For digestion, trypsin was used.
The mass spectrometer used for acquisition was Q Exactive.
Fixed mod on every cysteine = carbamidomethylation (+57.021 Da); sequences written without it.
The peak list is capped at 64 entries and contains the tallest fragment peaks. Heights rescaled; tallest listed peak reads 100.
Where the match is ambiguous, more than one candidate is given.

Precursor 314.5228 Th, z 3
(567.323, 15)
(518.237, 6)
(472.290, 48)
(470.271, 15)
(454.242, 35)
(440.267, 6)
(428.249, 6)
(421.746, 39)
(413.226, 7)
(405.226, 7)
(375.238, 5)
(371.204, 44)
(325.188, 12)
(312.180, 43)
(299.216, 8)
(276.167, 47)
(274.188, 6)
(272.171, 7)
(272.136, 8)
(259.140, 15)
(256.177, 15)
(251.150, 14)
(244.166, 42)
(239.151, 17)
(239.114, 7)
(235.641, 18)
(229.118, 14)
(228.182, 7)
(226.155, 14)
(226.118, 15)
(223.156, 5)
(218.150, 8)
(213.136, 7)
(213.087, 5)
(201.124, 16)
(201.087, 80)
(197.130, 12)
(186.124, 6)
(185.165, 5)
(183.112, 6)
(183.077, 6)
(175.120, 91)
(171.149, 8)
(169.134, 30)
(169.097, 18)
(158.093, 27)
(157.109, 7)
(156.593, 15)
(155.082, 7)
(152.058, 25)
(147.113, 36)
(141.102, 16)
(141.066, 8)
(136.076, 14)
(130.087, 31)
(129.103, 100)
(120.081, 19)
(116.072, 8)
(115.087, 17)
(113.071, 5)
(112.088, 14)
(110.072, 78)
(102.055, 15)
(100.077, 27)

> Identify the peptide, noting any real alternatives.
#1 VVRDPVTR: 98%

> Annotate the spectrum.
{"y1": 175.120, "y2": 276.167, "y3": 375.238, "y4": 472.290, "y7^2": 421.746, "b4": 470.271, "b4^2": 235.641, "b5": 567.323, "y1-18": 157.109, "y1-17": 158.093, "y2-17": 259.140, "y7-17^2": 413.226, "b6-17^2": 325.188, "a2": 171.149, "int. VRD": 371.204, "R-17 immonium": 112.088}

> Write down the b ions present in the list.
b4 and b5.

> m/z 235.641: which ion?
The peak at m/z 235.641 is b4^2: the first 4 residues (VVRD), charge 2+.